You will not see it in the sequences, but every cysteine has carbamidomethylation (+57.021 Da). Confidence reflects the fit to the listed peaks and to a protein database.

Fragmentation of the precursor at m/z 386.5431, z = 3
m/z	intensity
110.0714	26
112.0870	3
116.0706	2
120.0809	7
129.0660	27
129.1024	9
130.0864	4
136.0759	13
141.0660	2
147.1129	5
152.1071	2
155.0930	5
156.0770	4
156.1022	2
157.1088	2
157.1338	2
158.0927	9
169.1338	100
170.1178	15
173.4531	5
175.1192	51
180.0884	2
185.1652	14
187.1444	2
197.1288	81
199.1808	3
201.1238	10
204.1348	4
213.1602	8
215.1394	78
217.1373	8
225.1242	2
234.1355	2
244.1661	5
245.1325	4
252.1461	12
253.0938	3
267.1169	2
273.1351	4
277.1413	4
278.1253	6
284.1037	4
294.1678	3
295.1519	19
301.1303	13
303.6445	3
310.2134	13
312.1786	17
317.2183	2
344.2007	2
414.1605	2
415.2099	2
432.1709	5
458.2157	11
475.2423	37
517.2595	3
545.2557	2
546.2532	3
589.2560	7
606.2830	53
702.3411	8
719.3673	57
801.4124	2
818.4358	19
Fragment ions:
ion	m/z
y1 +R	175.1192
y2 +H	312.1786
y3 +Y	475.2423
y4 +M	606.2830
y4^2	303.6445
y5 +L	719.3673
y6 +V	818.4358
y1-H2O	157.1088
y1-NH3	158.0927
y2-H2O	294.1678
y2-NH3	295.1519
y3-NH3	458.2157
y4-NH3	589.2560
y5-NH3	702.3411
y6-NH3	801.4124
b2-H2O	225.1242
a2	215.1394
PV-CO internal	169.1338
VL-CO internal	185.1652
PV internal	197.1288
VL internal	213.1602
LM-CO internal	217.1373
LM internal	245.1325
YH-CO internal	273.1351
YH internal	301.1303
IPV internal	310.2134
VLM internal	344.2007
MYH internal	432.1709
LMYH internal	545.2557
imm. H	110.0714
imm. R-NH3	112.0870
imm. Y	136.0759
Possible peptides:
  EIPVLMYHR: possible
  EIPVIMYHR: possible

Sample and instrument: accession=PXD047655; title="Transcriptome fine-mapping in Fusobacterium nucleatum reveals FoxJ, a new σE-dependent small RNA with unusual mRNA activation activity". Material from Fusobacterium nucleatum subsp. nucleatum ATCC 23726 was analysed. Sample details: strain: ATCC 23726; material: cells; genome: NZ_CP028109.1. The digesting enzyme was trypsin. Spectra were recorded on Orbitrap Fusion using HCD fragmentation.